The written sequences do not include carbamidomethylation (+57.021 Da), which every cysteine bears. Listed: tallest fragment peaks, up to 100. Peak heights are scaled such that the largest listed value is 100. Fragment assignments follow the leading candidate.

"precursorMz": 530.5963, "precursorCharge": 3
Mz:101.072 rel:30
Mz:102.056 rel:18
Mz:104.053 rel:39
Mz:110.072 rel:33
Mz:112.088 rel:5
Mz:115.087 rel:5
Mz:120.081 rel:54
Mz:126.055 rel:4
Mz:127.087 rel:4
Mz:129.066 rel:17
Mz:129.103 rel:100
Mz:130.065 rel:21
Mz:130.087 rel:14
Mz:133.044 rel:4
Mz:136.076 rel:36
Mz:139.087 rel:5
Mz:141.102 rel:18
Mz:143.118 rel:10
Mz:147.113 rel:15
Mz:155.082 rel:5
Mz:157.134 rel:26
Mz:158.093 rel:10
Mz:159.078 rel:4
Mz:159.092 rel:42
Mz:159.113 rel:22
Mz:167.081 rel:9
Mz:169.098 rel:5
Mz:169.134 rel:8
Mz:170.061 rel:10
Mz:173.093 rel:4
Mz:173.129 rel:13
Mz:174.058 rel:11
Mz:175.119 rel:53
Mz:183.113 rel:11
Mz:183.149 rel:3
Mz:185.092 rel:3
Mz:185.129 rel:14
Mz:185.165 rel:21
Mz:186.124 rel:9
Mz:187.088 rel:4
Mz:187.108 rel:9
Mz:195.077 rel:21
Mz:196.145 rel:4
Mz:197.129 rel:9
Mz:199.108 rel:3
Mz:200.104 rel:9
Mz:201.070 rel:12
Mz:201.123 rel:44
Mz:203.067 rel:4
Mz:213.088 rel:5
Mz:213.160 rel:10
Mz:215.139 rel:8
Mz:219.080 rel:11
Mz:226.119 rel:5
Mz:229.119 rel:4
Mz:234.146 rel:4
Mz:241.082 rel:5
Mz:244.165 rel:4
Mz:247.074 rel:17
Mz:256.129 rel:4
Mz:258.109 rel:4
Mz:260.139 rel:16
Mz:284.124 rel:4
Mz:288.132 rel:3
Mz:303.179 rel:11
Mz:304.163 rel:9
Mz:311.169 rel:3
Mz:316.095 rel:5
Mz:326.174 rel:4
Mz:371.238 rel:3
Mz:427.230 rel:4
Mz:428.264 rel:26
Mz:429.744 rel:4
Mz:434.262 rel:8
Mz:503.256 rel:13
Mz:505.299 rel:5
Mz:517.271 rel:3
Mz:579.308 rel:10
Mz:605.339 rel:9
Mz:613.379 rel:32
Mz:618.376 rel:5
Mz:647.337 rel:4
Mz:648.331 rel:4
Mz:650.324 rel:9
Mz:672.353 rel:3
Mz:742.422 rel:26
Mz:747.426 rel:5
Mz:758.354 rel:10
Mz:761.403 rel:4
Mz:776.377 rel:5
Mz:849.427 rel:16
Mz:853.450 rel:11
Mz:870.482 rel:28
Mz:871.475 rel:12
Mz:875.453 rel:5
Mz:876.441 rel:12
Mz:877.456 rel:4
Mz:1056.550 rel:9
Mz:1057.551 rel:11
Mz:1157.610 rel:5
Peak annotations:
Q immonium 101.072
E immonium 102.056
M immonium 104.053
R-NH3 immonium 112.088
y(1)-NH3 158.093
W immonium 159.092
y(1) 175.119
y(3)++ 186.124
a(2) 219.080
b(2) 247.074
b(3)-H2O 316.095
y(3) 371.238
y(8)-NH3++ 427.230
y(4) 428.264
y(10)++ 579.308
y(6) 613.379
y(12)++ 672.353
y(7) 742.422
y(8)-NH3 853.450
y(8) 870.482
y(9) 1056.550
y(9) iso1 1057.551
y(10) 1157.610
Best match: MDSVTWQEGKGPVR
Chance of being right: 99%
Lower-ranked matches: -
Molecular formula: C68H108N20O22S; Monoisotopic mass: 1588.7668 Da; Precursor error: +0.2 ppm; Share of listed intensity explained: 32%

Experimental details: The sample material stems from Homo sapiens. Conditions of this sample: material: peripheral blood mononuclear cells; treatment: untreated control; extract: cytoplasmic proteins; method: LC-MS/MS, Q Exactive. Cleavage enzyme: trypsin. Fragmentation type: HCD.